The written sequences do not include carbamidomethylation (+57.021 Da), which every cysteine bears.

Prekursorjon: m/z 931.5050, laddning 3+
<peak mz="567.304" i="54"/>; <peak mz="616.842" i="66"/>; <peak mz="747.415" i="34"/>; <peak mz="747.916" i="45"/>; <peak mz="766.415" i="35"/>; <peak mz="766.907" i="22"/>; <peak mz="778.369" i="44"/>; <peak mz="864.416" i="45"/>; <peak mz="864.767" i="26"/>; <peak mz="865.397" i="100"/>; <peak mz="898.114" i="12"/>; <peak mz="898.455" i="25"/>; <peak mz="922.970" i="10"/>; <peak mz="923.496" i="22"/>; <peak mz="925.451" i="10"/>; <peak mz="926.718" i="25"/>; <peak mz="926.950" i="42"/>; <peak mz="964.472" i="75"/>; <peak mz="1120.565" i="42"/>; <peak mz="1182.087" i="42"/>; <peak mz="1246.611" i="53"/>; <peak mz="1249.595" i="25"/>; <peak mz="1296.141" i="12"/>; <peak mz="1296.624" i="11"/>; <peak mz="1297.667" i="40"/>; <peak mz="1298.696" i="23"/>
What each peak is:
- 766.907: y16++
- 778.369: y8
- 865.397: y9
- 964.472: y10
- 1120.565: y12
- 1249.595: y13
- 1297.667: y26++
Peptide call: VVPIGQLRPGQDAVIEGVVSGADVTMGK - good, 90%
Backbone bonds with an ion: 7 of 27
Measured neutral mass: 2791.493 Da
Residues whose order the peaks leave open: P3-D12, A13-I15, G17-V18, G21-K28

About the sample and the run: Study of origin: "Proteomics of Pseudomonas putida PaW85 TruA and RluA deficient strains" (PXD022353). Sampled organism(s): Pseudomonas putida KT2440. For digestion, trypsin was used. Instrument for these spectra: LTQ Orbitrap XL.